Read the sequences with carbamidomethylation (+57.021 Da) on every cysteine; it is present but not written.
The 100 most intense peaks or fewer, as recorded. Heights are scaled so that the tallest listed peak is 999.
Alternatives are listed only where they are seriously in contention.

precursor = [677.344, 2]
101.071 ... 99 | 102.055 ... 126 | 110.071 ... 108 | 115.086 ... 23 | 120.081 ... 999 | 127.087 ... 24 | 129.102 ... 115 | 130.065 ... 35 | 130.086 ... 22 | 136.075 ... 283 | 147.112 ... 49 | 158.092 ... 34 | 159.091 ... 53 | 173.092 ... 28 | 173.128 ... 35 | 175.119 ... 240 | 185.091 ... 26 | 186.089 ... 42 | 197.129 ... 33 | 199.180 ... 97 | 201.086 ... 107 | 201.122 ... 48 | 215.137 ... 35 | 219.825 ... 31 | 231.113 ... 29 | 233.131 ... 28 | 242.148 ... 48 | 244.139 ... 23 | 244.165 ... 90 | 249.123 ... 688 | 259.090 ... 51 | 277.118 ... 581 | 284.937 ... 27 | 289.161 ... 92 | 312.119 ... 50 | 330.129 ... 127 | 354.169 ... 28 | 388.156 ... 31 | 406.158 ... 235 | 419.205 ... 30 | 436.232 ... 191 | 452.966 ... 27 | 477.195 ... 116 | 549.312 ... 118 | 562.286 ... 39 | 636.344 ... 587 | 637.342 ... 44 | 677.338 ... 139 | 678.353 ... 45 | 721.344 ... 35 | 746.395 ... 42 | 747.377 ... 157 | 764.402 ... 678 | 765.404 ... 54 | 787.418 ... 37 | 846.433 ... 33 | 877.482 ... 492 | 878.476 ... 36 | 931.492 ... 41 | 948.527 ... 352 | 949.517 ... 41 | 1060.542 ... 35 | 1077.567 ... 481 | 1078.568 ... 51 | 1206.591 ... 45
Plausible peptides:
#1 FEEALQSIFNR (0.99)
Explained intensity: 83%
Cleavages seen: 10 of 10
Protein: Unconventional myosin-Id (Myo1d, Q5SYD0)
Position in protein: 772-782
Protein's organism: Mus musculus
Order not fixed by the main ion series: none
Explained peaks:
175.119: y_1+
289.161: y_2+
436.232: y_3+
549.312: y_4+
636.344: y_5+
764.402: y_6+
877.482: y_7+
948.527: y_8+
1077.567: y_9+
1206.591: y_10+
277.118: b_2+
406.158: b_3+
477.195: b_4+
158.092: y_1-NH3+
419.205: y_3-NH3+
746.395: y_6-H2O+
747.377: y_6-NH3+
931.492: y_8-NH3+
1060.542: y_9-NH3+
388.156: b_3-H2O+
249.123: a_2+
677.338: precursor++
173.092: int(EA-CO)
173.128: int(SI-CO)
201.086: int(EA)
201.122: int(SI)
242.148: int(LQ)
259.090: int(EE)
312.119: int(EEA-H2O)
330.129: int(EEA)
101.071: immonium Q
102.055: immonium E
120.081: immonium F
637.342: y_5+ iso1
765.404: y_6+ iso1
1078.568: y_9+ iso1

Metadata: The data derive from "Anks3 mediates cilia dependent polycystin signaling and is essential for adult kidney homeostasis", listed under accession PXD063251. Organism(s): Mus musculus. Digestion was done with trypsin. The mass spectrometer used for acquisition was Q Exactive Plus.